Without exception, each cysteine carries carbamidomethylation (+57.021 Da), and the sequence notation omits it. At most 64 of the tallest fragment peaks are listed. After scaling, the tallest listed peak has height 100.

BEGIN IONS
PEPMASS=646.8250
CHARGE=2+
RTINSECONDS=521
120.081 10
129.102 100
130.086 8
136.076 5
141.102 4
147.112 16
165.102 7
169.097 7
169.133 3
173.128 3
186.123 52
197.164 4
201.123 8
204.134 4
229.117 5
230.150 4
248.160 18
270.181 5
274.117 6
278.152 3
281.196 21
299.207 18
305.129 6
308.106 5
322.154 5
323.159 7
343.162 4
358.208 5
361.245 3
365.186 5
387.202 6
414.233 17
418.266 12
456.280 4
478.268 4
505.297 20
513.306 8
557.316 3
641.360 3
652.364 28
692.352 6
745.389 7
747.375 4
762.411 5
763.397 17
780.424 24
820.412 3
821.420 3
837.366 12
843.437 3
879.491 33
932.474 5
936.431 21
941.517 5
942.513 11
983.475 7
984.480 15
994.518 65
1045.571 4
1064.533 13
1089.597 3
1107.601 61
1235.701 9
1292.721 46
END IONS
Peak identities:
- y_1-H2O+, 129.102
- y_1-NH3+, 130.086
- y_1+, 147.112
- a_2+, 201.123
- b_2+, 229.117
- y_2+, 278.152
- y_3+, 365.186
- b_4+, 456.280
- y_4+, 478.268
- y_7+, 837.366
- y_8+, 936.431
- y_9+, 1064.533
Suggested sequence: DLKVEDDISMK, probability 90%
Error: +1.9 ppm | Intensity explained: 24% | Precursor neutral mass: 1291.635 Da

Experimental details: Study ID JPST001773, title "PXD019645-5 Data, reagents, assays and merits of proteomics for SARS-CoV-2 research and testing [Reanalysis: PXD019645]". Digestion of the proteins employed trypsin. MS used: Orbitrap Fusion Lumos.